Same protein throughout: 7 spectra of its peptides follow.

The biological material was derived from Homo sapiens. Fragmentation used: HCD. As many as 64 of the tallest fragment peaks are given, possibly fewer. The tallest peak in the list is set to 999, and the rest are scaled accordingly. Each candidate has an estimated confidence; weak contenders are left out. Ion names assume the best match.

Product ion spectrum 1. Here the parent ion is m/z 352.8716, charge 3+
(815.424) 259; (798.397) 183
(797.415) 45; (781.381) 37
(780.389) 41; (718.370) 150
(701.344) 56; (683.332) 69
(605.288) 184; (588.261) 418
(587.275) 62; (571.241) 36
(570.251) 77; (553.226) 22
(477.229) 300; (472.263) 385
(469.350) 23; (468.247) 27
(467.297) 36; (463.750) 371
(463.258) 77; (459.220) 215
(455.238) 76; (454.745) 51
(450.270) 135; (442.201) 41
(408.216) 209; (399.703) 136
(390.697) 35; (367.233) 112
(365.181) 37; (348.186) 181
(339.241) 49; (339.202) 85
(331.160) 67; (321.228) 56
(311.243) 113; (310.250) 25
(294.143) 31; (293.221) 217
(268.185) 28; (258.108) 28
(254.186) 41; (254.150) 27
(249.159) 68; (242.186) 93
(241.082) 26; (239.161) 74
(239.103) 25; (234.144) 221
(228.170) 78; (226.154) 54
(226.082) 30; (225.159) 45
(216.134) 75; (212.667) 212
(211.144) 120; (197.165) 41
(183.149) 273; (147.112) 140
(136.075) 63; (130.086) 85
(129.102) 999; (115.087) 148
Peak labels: 147.112 is y1; 234.144 is y2; 348.186 is y3; 477.229 is y4; 605.288 is y5; 718.370 is y6; 815.424 is y7; 408.216 is y7++; 472.263 is y8++; 242.186 is b2; 339.241 is b3; 129.102 is y1-H2O; 130.086 is y1-NH3; 216.134 is y2-H2O; 331.160 is y3-NH3; 459.220 is y4-H2O; 587.275 is y5-H2O; 588.261 is y5-NH3; 294.143 is y5-H2O++; 701.344 is y6-NH3; 797.415 is y7-H2O; 798.397 is y7-NH3; 399.703 is y7-NH3++; 463.258 is y8-H2O++; 463.750 is y8-NH3++; 225.159 is b2-NH3; 321.228 is b3-H2O; 311.243 is a3; 183.149 is int(PL-CO); 211.144 is int(PL); 226.154 is int(KP); 258.108 is int(QE); 339.202 is int(PLQ); 467.297 is int(KPLQ); 468.247 is int(PLQE)
Putative peptide: LKPLQENSK, firm

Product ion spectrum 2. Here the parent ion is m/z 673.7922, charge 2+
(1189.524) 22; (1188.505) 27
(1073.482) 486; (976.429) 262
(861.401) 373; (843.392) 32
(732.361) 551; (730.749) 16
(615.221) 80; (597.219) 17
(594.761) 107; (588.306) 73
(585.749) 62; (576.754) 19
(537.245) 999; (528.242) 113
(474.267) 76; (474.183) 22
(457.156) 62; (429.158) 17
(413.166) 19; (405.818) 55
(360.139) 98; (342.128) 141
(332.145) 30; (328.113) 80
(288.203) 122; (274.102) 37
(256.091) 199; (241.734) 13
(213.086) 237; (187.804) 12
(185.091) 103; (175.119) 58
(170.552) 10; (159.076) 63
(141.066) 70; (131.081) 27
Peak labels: 175.119 is y1; 288.203 is y2; 474.267 is y4; 588.306 is y5; 732.361 is y7; 861.401 is y8; 976.429 is y9; 1073.482 is y10; 537.245 is y10++; 1188.505 is y11; 594.761 is y11++; 159.076 is b2; 274.102 is b3; 615.221 is b6; 843.392 is y8-H2O; 528.242 is y10-H2O++; 585.749 is y11-H2O++; 141.066 is b2-H2O; 256.091 is b3-H2O; 597.219 is b6-H2O; 131.081 is a2; 185.091 is int(DP-CO); 213.086 is int(DP); 328.113 is int(DPD); 342.128 is int(PDE); 457.156 is int(DPDE)
Putative peptide: ASDPDEGSNGELR, firm

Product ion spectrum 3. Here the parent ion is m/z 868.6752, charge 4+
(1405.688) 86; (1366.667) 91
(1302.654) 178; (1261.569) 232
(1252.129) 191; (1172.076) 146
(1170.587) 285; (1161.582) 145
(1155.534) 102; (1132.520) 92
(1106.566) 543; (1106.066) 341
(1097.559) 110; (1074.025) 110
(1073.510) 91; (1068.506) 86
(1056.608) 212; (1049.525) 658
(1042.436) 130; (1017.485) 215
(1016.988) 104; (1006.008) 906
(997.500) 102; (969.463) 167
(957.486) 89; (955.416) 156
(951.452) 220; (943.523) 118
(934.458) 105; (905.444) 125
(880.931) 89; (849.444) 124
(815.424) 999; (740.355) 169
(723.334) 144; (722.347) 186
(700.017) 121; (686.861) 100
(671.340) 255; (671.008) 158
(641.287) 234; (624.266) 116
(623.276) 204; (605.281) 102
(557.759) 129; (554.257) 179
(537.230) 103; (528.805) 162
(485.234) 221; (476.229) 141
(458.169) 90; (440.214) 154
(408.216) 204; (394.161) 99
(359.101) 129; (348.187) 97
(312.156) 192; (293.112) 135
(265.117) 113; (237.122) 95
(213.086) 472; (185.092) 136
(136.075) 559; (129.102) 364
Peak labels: 348.187 is y3; 605.281 is y5; 815.424 is y7; 408.216 is y7++; 943.523 is y8; 1056.608 is y9; 528.805 is y9++; 849.444 is y14++; 957.486 is y16++; 1006.008 is y17++; 671.008 is y17+++; 1049.525 is y18++; 700.017 is y18+++; 1106.066 is y19++; 1170.587 is y20++; 1252.129 is y21++; 1302.654 is y22++; 1366.667 is y23++; 213.086 is b2; 312.156 is b3; 440.214 is b5; 554.257 is b6; 641.287 is b7; 740.355 is b8; 969.463 is b10; 1132.520 is b11; 1261.569 is b12; 129.102 is y1-H2O; 905.444 is y15-NH3++; 997.500 is y17-NH3++; 1097.559 is y19-NH3++; 1161.582 is y20-H2O++; 537.230 is b6-NH3; 623.276 is b7-H2O; 624.266 is b7-NH3; 722.347 is b8-H2O; 723.334 is b8-NH3; 951.452 is b10-H2O; 185.092 is a2; 237.122 is int(TY-CO); 265.117 is int(TY); 293.112 is int(YE); 394.161 is int(TYE); 485.234 is int(LQEN); 136.075 is imm(Y); 671.340 is y17+++ isotope; 1106.566 is y19++ isotope
Putative peptide: PDVGANSVQTYELSPSEHFELDLKPLQENSK, firm

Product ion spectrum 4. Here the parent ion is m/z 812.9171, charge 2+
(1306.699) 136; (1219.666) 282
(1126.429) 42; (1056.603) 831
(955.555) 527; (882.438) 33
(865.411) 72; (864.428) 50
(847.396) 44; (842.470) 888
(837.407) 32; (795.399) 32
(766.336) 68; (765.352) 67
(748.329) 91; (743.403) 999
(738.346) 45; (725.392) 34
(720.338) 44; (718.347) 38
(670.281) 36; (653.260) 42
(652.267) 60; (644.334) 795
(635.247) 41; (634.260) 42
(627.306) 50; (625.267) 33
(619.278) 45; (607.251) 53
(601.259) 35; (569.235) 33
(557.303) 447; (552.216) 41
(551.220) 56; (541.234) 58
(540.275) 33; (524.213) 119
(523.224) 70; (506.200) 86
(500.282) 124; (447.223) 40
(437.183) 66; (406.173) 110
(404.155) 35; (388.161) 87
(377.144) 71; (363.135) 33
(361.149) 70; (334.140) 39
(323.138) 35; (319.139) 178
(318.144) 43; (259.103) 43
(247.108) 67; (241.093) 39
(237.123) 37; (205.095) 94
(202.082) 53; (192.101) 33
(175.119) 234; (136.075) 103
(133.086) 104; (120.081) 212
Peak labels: 175.119 is y1; 500.282 is y4; 557.303 is y5; 644.334 is y6; 743.403 is y7; 842.470 is y8; 955.555 is y9; 1056.603 is y10; 1219.666 is y11; 1306.699 is y12; 205.095 is b2; 319.139 is b3; 406.173 is b4; 569.235 is b5; 670.281 is b6; 882.438 is b8; 540.275 is y5-NH3; 627.306 is y6-NH3; 725.392 is y7-H2O; 388.161 is b4-H2O; 551.220 is b5-H2O; 652.267 is b6-H2O; 653.260 is b6-NH3; 765.352 is b7-H2O; 766.336 is b7-NH3; 864.428 is b8-H2O; 865.411 is b8-NH3; 202.082 is int(NS); 241.093 is int(GNS-H2O); 259.103 is int(GNS); 120.081 is imm(F); 136.075 is imm(Y)
Putative peptide: FGNSYTLVVSGPLDR, firm

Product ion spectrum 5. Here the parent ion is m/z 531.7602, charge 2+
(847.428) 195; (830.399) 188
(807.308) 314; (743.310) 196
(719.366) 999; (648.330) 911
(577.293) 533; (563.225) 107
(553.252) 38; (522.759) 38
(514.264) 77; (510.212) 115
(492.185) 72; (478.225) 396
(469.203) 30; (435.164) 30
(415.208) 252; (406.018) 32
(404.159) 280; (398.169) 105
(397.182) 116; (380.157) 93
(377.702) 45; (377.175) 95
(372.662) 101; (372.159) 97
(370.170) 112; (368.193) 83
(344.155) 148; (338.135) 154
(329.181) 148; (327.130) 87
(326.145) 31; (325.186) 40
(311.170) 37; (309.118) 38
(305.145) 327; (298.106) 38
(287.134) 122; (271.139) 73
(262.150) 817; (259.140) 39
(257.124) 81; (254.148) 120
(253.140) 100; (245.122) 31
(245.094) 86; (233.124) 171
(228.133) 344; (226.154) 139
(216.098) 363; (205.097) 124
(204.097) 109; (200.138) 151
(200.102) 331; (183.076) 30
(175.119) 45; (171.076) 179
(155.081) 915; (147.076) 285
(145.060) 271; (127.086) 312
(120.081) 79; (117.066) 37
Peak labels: 175.119 is y1; 262.150 is y2; 377.175 is y3; 478.225 is y4; 577.293 is y5; 648.330 is y6; 719.366 is y7; 847.428 is y8; 145.060 is b2; 216.098 is b3; 344.155 is b4; 245.122 is y2-NH3; 830.399 is y8-NH3; 415.208 is y8-H2O++; 326.145 is b4-H2O; 327.130 is b4-NH3; 397.182 is b5-H2O; 398.169 is b5-NH3; 469.203 is b6-NH3; 117.066 is a2; 522.759 is precursor-H2O++; 200.102 is int(AQ); 257.124 is int(GAQ); 271.139 is int(AQA)
Putative peptide: SGAQAAVTDSR, firm

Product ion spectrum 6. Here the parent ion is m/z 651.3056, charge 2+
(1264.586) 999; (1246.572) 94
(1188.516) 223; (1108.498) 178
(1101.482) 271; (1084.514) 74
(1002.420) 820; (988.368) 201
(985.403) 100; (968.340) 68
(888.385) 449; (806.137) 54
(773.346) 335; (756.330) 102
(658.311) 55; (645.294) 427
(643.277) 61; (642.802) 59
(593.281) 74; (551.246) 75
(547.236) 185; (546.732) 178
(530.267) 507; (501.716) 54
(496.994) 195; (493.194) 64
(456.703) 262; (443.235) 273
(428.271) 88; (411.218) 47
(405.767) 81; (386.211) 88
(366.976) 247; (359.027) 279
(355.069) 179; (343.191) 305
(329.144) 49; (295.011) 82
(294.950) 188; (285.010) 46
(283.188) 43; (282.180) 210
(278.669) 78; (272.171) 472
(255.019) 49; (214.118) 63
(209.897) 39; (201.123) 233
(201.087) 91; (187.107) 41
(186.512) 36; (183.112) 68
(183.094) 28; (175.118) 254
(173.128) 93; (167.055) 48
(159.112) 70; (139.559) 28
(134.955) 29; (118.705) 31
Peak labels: 175.118 is y1; 386.211 is y3; 443.235 is y4; 530.267 is y5; 645.294 is y6; 773.346 is y7; 888.385 is y8; 1002.420 is y9; 501.716 is y9++; 1101.482 is y10; 551.246 is y10++; 1188.516 is y11; 201.123 is b2; 756.330 is y7-NH3; 985.403 is y9-NH3; 493.194 is y9-NH3++; 183.112 is b2-H2O; 282.180 is b3-H2O; 173.128 is a2; 642.802 is precursor-NH3++; 159.112 is int(SV-CO); 187.107 is int(SV); 214.118 is int(VN); 329.144 is int(VND)
Putative peptide: LSVNDQDSGPNR, firm

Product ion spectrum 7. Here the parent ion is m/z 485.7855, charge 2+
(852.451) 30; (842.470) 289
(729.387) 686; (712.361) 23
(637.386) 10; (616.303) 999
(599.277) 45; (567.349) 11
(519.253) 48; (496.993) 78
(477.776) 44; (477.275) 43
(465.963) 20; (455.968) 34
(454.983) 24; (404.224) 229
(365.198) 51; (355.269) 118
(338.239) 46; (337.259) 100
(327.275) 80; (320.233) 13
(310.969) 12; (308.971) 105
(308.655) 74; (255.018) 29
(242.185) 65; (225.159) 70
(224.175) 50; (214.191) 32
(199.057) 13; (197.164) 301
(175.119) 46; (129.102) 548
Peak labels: 175.119 is y1; 404.224 is y3; 519.253 is y4; 616.303 is y5; 308.655 is y5++; 729.387 is y6; 365.198 is y6++; 842.470 is y7; 242.185 is b2; 355.269 is b3; 567.349 is b5; 599.277 is y5-NH3; 712.361 is y6-NH3; 224.175 is b2-H2O; 225.159 is b2-NH3; 337.259 is b3-H2O; 338.239 is b3-NH3; 214.191 is a2; 327.275 is a3; 477.275 is precursor-NH3++; 477.776 is precursor-NH3++ isotope
Putative peptide: KILPDTQR, firm

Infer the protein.
Protocadherin alpha-C2 (PCDHAC2, Q9Y5I4).

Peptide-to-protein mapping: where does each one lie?
PDVGANSVQTYELSPSEHFELDLKPLQENSK (175-205), LKPLQENSK (197-205), ASDPDEGSNGELR (281-293), LSVNDQDSGPNR (387-398), FGNSYTLVVSGPLDR (415-429), KILPDTQR (686-693), SGAQAAVTDSR (820-830).

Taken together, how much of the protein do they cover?
Covered residues: 90/1007 (9%).